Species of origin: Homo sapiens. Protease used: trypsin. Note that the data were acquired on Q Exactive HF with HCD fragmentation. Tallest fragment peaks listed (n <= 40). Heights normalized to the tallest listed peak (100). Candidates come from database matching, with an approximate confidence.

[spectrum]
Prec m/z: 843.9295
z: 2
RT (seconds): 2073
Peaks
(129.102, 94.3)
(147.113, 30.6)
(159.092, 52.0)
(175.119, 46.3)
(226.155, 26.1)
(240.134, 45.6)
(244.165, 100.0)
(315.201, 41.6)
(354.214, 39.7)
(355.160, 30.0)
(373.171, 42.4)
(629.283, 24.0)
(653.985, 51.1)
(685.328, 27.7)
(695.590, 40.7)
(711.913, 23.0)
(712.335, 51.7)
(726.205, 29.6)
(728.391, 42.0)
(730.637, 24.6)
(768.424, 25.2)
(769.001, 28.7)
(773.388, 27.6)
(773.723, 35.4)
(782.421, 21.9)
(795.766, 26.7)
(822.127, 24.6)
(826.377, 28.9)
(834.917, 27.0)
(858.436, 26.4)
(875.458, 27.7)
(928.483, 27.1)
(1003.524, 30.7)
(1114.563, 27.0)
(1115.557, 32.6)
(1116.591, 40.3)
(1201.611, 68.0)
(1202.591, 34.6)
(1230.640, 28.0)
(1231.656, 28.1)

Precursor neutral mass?
Applying (m/z − 1.00728) × 2 yields 1685.844 Da.

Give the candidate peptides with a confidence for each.
1. EKDLSWSEHLFAPK - secure

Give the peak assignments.
y1+: 147.113
y2+: 244.165
y3+: 315.201
y8+: 928.483
y9+: 1114.563
y10+: 1201.611
b3+: 373.171
y1-H2O+: 129.102
y2-H2O+: 226.155
b2-H2O+: 240.134
b3-H2O+: 355.160
prec-H2O++: 834.917
imm. W: 159.092
y9+ iso1: 1115.557

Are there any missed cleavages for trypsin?
1 left uncut: after K2.

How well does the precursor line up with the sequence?
Theoretical m/z = 843.9279, thus error = +1.9 ppm.

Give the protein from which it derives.
Centrosome-associated protein 350 (CEP350, Q5VT06), residues 2358 to 2371.